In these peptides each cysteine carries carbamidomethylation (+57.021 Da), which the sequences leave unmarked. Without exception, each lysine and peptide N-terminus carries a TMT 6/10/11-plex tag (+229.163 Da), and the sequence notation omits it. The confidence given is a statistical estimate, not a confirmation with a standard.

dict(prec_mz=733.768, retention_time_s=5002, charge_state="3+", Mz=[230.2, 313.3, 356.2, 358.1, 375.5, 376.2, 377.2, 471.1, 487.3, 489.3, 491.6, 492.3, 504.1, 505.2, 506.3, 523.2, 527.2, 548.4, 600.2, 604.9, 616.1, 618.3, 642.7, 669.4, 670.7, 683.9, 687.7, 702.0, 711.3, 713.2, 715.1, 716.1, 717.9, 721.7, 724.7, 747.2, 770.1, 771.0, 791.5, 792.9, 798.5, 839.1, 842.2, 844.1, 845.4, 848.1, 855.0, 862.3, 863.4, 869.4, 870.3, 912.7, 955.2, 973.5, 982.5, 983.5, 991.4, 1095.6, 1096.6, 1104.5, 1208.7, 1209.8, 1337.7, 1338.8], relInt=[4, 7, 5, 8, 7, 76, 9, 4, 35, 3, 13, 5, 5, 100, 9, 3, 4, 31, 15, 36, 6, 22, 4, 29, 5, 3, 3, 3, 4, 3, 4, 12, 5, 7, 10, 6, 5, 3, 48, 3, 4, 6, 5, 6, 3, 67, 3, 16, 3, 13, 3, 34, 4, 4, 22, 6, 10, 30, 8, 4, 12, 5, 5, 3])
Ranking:
1. ALLNEVIILEDELEK - 99%
PTMs: only the fixed ones
Calculated mass: 2198.2815 Da
Share of listed intensity explained: 77%
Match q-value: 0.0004
Taxon: Homo sapiens
Observed mass: 2198.282 Da
Identified fragments: 358.1 -> y1-18, 376.2 -> y1, 377.2 -> y1 M+1, 491.6 -> b7^2, 505.2 -> y2, 506.3 -> y2 M+1, 527.2 -> b3, 548.4 -> b8^2, 600.2 -> y8-18^2 or y3-18, 604.9 -> b9^2, 618.3 -> y3, 669.4 -> b10^2, 717.9 -> b11-18^2, 791.5 -> b12^2, 848.1 -> b13^2, 862.3 -> y5, 863.4 -> y5 M+1, 869.4 -> b6, 870.3 -> b6 M+1, 912.7 -> b14^2, 973.5 -> y6-18, 982.5 -> b7, 983.5 -> b7 M+1, 991.4 -> y6, 1095.6 -> b8, 1096.6 -> b8 M+1, 1104.5 -> y7, 1208.7 -> b9, 1209.8 -> b9 M+1, 1337.7 -> b10, 1338.8 -> b10 M+1

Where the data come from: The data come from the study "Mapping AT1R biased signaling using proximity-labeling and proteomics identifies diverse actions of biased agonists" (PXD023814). organism=Homo sapiens. The peptides come from proteins digested with trypsin. Peptide fragmentation: CID. Low-resolution MS/MS; allow 0.5 m/z on fragment masses.